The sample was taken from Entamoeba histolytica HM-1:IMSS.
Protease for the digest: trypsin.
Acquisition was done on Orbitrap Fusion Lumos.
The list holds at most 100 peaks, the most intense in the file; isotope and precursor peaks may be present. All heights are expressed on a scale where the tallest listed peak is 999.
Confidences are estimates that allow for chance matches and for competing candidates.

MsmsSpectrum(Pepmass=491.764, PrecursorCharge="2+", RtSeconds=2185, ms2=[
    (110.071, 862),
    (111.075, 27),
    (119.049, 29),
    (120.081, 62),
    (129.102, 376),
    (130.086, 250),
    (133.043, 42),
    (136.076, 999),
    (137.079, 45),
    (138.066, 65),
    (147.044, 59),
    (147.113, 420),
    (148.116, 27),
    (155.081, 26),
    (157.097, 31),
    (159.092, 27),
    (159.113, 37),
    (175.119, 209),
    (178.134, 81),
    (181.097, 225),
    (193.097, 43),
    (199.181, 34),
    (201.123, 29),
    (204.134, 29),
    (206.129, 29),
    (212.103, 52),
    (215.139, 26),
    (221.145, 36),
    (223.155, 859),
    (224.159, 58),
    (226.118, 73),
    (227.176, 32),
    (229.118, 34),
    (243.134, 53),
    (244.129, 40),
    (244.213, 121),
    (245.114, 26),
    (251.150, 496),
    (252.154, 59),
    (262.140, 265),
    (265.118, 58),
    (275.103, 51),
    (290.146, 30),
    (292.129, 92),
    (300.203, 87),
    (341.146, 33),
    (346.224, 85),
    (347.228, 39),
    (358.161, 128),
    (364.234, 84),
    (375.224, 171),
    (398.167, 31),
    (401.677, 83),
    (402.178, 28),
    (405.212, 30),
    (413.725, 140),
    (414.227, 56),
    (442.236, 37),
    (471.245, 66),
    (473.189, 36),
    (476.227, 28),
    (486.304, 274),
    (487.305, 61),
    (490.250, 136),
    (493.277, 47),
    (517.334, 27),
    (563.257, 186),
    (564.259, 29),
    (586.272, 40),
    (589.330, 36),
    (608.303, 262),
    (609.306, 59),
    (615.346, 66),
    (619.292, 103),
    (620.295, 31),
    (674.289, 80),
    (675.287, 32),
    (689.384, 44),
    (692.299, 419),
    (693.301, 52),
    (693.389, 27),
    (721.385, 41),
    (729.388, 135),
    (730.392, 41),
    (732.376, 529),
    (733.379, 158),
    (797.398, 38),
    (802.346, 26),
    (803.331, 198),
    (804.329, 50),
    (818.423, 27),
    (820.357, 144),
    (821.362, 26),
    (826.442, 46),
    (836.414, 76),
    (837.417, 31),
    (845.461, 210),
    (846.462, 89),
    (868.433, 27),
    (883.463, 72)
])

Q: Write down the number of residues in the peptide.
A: Length: 8 residues.

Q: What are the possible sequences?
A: HIIEDLDK
Confidence in the match: high

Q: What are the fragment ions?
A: {"110.07": "imm(H)", "111.08": "imm(H) M+1", "129.10": "y1-H2O", "130.09": "y1-NH3", "147.11": "y1", "148.12": "y1 M+1", "199.18": "int. II-CO", "201.12": "int. DL-CO", "215.14": "int. IE-CO", "223.16": "a2", "224.16": "a2 M+1", "227.18": "int. II", "229.12": "int. DL", "243.13": "int. IE", "244.13": "y2-H2O", "245.11": "y2-NH3", "251.15": "b2", "252.15": "b2 M+1", "262.14": "y2", "346.22": "b3-H2O", "347.23": "b3-H2O M+1", "358.16": "int. IED", "364.23": "b3", "375.22": "y3", "471.25": "int. IIED", "473.19": "int. EDLD", "608.30": "b5", "609.31": "b5 M+1", "619.29": "y5", "620.30": "y5 M+1", "693.39": "a6", "721.39": "b6", "732.38": "y6", "733.38": "y6 M+1", "836.41": "b7", "837.42": "b7 M+1", "845.46": "y7", "846.46": "y7 M+1"}
Likely interfering peptide: YQESWDR/2 at m/z 492.22, with y1 175.12, y2 290.15, b2 292.13, y3 476.23, y4 563.26, y5 692.30, y6 820.36